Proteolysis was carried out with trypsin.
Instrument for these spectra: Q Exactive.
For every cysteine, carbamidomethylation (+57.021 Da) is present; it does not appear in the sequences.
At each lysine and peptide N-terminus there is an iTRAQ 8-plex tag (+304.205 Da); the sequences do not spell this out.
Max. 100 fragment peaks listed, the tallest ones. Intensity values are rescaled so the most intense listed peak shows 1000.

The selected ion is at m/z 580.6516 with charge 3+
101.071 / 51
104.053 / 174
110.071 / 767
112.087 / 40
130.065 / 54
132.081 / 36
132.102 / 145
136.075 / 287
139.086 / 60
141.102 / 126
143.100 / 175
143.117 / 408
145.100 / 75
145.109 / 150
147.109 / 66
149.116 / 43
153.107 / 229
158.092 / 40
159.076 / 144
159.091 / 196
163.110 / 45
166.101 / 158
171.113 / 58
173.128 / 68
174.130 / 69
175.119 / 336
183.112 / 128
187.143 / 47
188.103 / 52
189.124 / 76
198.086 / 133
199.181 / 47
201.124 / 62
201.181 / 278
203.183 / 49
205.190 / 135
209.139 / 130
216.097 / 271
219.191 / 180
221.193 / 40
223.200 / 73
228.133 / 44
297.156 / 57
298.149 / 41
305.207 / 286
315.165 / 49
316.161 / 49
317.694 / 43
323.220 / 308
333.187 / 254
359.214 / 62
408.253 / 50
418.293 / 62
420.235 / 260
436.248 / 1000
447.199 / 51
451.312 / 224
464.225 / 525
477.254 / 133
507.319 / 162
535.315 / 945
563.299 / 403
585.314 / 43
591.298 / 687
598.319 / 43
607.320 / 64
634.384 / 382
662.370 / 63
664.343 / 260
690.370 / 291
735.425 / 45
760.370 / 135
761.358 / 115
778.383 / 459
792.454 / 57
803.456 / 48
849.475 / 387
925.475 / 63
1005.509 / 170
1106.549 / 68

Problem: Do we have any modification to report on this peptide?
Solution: None to report.

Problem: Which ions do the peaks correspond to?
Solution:
y1 +R 175.119
y3 +GT 333.187
y4 +M 464.225
y5 +V 563.299
y6 +T 664.343
y7 +N 778.383
y10 +GGI 1005.509
y11 +T 1106.549
b1 +M 436.248
b2 +V 535.315
b3 +V 634.384
b4 +T 735.425
b5 +G 792.454
b6 +G 849.475
y1-NH3 158.092
y3-NH3 316.161
y4-NH3 447.199
y7-H2O 760.370
y7-NH3 761.358
a1 408.253
a2 507.319
internal GI-CO 143.117
internal TG 159.076
internal GI 171.113
internal VT-CO 173.128
internal VT-H2O 183.112
internal NT-CO 188.103
internal NT-H2O 198.086
internal VT 201.124
internal NT 216.097
internal IN 228.133
internal NTV-H2O 297.156
internal NTV 315.165
M immonium 104.053
R-NH3 immonium 112.087

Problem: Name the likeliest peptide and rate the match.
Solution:
1. MVVTGGINTVMGTR - 99%

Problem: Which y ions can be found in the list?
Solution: y1, y3, y4, y5, y6, y7, y10 and y11.

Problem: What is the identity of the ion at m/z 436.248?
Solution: m/z: 436.248 | Ion: b1 | Description: the first residue (M), charge 1+